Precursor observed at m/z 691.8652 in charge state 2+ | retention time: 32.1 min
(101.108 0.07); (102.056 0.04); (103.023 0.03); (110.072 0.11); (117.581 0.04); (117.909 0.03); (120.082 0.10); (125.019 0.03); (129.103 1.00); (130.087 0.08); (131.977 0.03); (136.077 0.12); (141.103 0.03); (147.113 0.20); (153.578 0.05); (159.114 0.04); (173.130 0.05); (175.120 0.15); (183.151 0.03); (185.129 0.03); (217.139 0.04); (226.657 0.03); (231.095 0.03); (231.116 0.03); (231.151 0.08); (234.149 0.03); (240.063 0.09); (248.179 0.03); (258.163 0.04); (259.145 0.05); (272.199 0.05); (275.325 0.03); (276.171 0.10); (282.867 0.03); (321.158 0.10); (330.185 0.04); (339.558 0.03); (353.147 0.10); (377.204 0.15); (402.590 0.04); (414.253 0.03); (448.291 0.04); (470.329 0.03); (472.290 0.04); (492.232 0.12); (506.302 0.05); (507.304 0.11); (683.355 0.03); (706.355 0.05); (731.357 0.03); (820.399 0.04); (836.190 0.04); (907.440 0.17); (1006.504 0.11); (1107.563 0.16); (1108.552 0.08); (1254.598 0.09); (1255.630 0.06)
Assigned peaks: 147.11 y1 +K; 377.20 y3 +TE; 492.23 y4 +D; 706.36 y6 +TI; 820.40 y7 +N; 907.44 y8 +S; 1254.60 y11 +FTV; 276.17 b2 +KF; 1006.50 b9; 1107.56 b10 +T; 129.10 y1-18; 130.09 y1-17; 258.16 b2-18; 259.15 b2-17; 330.19 b6-18(2+); 101.11 a1; 248.18 a2; 683.36 prec-17(2+); 102.06 imm(E); 120.08 imm(F)
Interpretation: KFTVSNTIDTEK
Conf.: confident
Lower-ranked matches: none
Molecular formula: C60H99N15O22
Calculated monoisotopic mass: 1381.7089 Da
Mass error: +5.0 ppm
Intensity explained: 57%
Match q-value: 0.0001
Protein: Putative first small heat shock protein (Hsp1, Q1Q6Q2)
Location: 97-108
Order not shown by the fragments: T3-V4, T7-I8

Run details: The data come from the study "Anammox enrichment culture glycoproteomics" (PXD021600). The study covers Candidatus Kuenenia stuttgartensis and Candidatus Brocadia sapporoensis. Sample conditions: material: enrichment culture biomass. For digestion, trypsin was used. The spectra come from Q Exactive, and fragmentation was by HCD.